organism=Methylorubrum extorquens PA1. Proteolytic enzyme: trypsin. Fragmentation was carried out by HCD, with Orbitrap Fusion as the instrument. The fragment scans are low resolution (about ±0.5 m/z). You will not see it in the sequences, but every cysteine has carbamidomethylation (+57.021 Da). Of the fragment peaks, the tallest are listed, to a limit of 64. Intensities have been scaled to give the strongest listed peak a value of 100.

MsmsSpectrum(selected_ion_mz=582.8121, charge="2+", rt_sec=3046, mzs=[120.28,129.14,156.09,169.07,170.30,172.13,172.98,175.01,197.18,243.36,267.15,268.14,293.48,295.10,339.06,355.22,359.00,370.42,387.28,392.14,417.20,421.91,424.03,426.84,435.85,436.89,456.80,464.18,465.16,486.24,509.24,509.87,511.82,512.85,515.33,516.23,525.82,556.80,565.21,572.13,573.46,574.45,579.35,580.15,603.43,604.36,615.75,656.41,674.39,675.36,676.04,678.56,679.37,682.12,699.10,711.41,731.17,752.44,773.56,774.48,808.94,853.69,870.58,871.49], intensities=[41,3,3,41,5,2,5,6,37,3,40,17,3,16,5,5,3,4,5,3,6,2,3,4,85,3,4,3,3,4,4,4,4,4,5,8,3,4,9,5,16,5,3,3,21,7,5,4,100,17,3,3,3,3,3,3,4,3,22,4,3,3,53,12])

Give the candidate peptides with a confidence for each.
* FFPVASVQNR [0.99]

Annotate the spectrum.
y1 at 175.01; y3 at 417.20; y4 at 516.23; y5 at 603.43; y6 at 674.39; y7 at 773.56; y8 at 870.58; y8^2 at 435.85; b2 at 295.10; b3 at 392.14; y6-18 at 656.41; a2 at 267.15; p-18^2 at 573.46; y5 isotope at 604.36; y6 isotope at 675.36; y7 isotope at 774.48; y8 isotope at 871.49

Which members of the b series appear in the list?
b2 and b3.

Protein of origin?
Aldo/keto reductase (KEC54_26815, A0AAX3WEL7), residues 173 to 182; the same sequence is also encoded elsewhere (other genes: 2).

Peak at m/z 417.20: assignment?
The annotation at m/z 417.20 is y3, which stands for the last 3 residues (QNR), charge 1+.